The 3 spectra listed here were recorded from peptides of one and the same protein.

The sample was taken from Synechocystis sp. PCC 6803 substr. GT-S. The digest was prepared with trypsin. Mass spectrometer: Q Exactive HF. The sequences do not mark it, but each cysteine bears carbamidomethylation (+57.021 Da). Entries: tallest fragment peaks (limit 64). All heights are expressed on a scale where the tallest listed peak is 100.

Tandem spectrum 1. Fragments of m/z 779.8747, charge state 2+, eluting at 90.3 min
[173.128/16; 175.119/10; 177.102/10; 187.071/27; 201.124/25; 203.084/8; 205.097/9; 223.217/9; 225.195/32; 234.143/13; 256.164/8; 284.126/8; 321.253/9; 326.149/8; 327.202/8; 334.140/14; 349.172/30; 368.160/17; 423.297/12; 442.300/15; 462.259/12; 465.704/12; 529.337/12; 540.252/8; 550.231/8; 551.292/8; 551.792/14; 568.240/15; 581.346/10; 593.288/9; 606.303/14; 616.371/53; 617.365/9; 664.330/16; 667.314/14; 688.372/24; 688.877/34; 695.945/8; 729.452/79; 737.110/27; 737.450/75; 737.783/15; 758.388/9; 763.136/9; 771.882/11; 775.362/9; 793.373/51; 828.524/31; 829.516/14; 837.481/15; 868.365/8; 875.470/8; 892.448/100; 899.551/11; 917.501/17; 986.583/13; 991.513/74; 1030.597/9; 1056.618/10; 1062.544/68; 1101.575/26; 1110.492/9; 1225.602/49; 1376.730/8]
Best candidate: Q(deam)GFYAVVEAMIDSK (99%)
Fragment assignments: y8 = 892.448, y9 = 991.513, y10 = 1062.544, y7 = 793.373, y11 = 1225.602, y3 = 349.172, b2 = 187.071, int GFY = 368.160, y6 = 664.330, b5 = 568.240, b3 = 334.140, b6 = 667.314, y2 = 234.143, y4 = 462.259, y5 = 593.288, y7-H2O = 775.362, b5-H2O = 550.231

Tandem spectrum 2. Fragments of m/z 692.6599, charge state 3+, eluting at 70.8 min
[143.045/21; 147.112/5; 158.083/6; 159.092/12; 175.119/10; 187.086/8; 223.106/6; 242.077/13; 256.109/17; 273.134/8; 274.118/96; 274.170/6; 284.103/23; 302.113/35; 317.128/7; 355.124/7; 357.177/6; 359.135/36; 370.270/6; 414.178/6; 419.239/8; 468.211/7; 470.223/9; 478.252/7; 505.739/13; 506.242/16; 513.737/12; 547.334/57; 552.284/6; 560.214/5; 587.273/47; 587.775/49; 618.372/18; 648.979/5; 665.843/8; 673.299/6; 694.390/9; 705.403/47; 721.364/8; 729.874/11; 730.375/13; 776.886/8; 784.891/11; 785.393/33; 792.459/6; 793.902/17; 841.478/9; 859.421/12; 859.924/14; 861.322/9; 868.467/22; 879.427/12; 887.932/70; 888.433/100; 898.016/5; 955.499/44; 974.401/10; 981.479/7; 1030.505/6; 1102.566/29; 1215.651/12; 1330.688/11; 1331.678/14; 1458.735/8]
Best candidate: N(deam)WGMQQDLFSYSAPFRK (98%)
Fragment assignments: y15^2 M+1 = 888.433, a2 = 274.118, y15^2 = 887.932, y4 = 547.334, y6 = 705.403, y8 = 955.499, b3 = 359.135, b2 = 302.113, y13-NH3^2 = 785.393, y9 = 1102.566, b2-H2O = 284.103, y7 = 868.467, y5 = 618.372, y13^2 = 793.902, y14^2 M+1 = 859.924, y12^2 M+1 = 730.375, y14^2 = 859.421, y10 = 1215.651, immonium W = 159.092, y15-NH3^2 = 879.427, y12^2 = 729.874, y13-H2O^2 = 784.891, y11 = 1330.688, b8 = 974.401, b7 = 861.322, y11^2 = 665.843, y12-NH3^2 = 721.364, y12 = 1458.735, y8^2 = 478.252, int GMQ = 317.128, y4^2 = 274.170, int QDL = 357.177, y1 = 147.112

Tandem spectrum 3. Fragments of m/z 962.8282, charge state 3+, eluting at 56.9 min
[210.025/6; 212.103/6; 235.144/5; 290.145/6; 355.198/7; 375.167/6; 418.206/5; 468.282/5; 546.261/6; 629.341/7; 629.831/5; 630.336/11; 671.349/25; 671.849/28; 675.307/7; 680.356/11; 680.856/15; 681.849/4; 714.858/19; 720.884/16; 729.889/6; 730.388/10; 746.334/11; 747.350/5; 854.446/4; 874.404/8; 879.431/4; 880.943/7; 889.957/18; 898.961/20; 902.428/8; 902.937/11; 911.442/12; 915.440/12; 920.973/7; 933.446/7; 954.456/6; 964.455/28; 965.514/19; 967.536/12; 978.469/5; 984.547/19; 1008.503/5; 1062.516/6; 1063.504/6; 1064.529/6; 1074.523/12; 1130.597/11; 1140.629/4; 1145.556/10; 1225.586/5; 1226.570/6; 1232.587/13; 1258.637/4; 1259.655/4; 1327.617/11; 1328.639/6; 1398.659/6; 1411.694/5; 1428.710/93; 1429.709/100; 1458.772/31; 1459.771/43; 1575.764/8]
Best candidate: GGSSLARPQLYQTVPVSAISQAEQQDR (99%)
Fragment assignments: y13 M+1 = 1429.709, y13 = 1428.710, b14 M+1 = 1459.771, b14 = 1458.772, b13-H2O^2 M+1 = 671.849, b13-H2O^2 = 671.349, y13^2 = 714.858, b14-H2O^2 = 720.884, b13^2 M+1 = 680.856, y11 = 1232.587, b10 = 967.536, y9 = 1074.523, b13^2 = 680.356, b11 = 1130.597, y10 = 1145.556, b14^2 M+1 = 730.388, y7 = 874.404, b7 = 629.341, int PVSA = 355.198, y5 = 675.307, y4 = 546.261, y2 = 290.145, b14^2 = 729.889, int PVSAI = 468.282, y18-NH3^2 = 1008.503, y3 = 418.206, y13-NH3 = 1411.694, b12^2 = 629.831, b9 = 854.446

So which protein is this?
Phycobiliprotein ApcE (apcE, Q55544).

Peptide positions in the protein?
GGSSLARPQLYQTVPVSAISQAEQQDR (7-33), NWGMQQDLFSYSAPFRK (410-426), QGFYAVVEAMIDSK (630-643).

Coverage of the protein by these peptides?
6%, that is 58 of 896 residues.